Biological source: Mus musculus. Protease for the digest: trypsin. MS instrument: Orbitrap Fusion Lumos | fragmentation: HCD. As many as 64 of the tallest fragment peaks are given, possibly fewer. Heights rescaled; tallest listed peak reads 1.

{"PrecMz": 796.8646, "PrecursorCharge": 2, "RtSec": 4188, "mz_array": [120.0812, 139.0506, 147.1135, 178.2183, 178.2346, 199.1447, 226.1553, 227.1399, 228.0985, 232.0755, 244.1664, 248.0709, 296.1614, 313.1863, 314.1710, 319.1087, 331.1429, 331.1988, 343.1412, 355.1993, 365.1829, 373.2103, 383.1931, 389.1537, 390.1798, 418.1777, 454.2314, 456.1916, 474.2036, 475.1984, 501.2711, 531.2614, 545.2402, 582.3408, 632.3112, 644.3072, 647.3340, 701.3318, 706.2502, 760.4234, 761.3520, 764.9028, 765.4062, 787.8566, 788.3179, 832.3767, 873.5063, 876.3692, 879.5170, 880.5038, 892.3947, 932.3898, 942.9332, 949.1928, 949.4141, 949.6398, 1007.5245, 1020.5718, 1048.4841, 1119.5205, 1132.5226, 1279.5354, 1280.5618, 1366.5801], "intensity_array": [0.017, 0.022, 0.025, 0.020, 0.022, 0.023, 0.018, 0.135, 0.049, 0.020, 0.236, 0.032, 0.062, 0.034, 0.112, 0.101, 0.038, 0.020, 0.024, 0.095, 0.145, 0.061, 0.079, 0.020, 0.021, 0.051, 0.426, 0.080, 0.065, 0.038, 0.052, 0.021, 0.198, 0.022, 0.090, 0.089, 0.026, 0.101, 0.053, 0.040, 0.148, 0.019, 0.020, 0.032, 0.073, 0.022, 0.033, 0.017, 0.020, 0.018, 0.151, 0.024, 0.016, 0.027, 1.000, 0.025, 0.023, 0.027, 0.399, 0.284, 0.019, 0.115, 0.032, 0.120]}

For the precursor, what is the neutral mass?
1591.715 Da, which is the difference m/z − 1.00728 multiplied by 2.

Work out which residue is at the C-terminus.
Lysine, K.

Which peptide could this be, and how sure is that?
(ac)-AISC(cam)AVGMEMQEPK (0.99)

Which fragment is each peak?
147.1135 is y1, 199.1447 is a2, 226.1553 is y2-H2O, 227.1399 is b2, 232.0755 is C(cam)A internal, 244.1664 is y2, 248.0709 is SC(cam) internal, 296.1614 is b3-H2O, 314.1710 is b3, 319.1087 is SC(cam)A internal, 331.1429 is C(cam)AV internal, 355.1993 is y3-H2O, 373.2103 is y3, 389.1537 is EMQ internal, 418.1777 is SC(cam)AV internal, 456.1916 is b4-H2O, 474.2036 is b4, 501.2711 is y4, 545.2402 is b5, 632.3112 is y5, 644.3072 is b6, 701.3318 is b7, 761.3520 is y6, 787.8566 is precursor-H2O^2, 832.3767 is b8, 892.3947 is y7, 932.3898 is y8-NH3, 949.4141 is y8, 1048.4841 is y9, 1119.5205 is y10, 1366.5801 is y12
Probably co-isolated: SHYADVDPENQNFLLESNLGK, 3+, precursor 797.38. Ions: 647.3340 is y6, 760.4234 is y7, 873.5063 is y8, 1020.5718 is y9